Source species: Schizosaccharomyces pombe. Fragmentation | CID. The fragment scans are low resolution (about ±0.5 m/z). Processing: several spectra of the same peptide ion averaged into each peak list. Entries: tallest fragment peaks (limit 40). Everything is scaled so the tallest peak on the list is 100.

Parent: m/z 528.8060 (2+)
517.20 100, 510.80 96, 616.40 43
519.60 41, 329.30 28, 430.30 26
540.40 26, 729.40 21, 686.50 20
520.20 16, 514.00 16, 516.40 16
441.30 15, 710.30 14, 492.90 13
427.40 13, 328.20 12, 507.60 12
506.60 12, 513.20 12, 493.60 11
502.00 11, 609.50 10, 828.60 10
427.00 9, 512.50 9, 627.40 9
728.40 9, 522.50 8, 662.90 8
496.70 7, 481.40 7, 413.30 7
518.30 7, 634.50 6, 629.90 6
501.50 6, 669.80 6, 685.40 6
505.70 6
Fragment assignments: y3 +PGR 329.30, y4 +T 430.30, y5 +S 517.20, y6 +V 616.40, y7 +L 729.40, y8 +V 828.60, b3 +IDV 328.20, b4 +L 441.30, b5 +V 540.40, b6 +S 627.40, b7 +T 728.40, b6-H2O 609.50, precursor-H2O(2+) 519.60, y5 iso1 518.30
Ranked matches:
* IDVLVSTPGR [99%]
Calculated monoisotopic mass: 1055.5975 Da; Backbone bonds with an ion: 6 of 9; From protein: ATP-dependent RNA helicase dbp6 (dbp6, Q76PD3); Species: Schizosaccharomyces pombe; Residues whose order the peaks leave open: I1-D2, P8-R10